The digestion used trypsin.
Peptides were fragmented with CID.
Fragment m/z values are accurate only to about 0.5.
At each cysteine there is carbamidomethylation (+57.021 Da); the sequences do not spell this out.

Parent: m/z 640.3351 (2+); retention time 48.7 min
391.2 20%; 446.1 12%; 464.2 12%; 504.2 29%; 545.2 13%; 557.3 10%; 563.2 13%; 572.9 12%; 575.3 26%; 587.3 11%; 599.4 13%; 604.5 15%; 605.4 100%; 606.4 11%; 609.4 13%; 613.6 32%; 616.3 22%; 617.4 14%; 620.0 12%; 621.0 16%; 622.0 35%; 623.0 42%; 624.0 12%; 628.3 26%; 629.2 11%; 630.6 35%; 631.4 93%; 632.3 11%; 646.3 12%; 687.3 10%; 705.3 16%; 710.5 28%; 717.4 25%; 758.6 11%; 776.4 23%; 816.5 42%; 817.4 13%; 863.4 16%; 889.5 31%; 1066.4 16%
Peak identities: y3 at 391.2, b5-H2O at 446.1, b5 at 464.2, y4 at 504.2, b6-H2O at 545.2, y5-H2O at 557.3, b6 at 563.2, y5 at 575.3, b7-H2O at 616.3, y6-H2O at 628.3, y6-H2O isotope at 629.2, precursor-H2O++ at 631.4, y6 at 646.3, b8-H2O at 687.3, b8 at 705.3, y7 at 717.4, b9 at 776.4, y8 at 816.5, y8 isotope at 817.4, b10 at 889.5
Rank 1: GSYGVVAAAIDTR (secure, 99%)
PTMs: none
Chemical formula: C55H90N16O19
Precursor error: -0.9 ppm
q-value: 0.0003
Observed mass: 1278.656 Da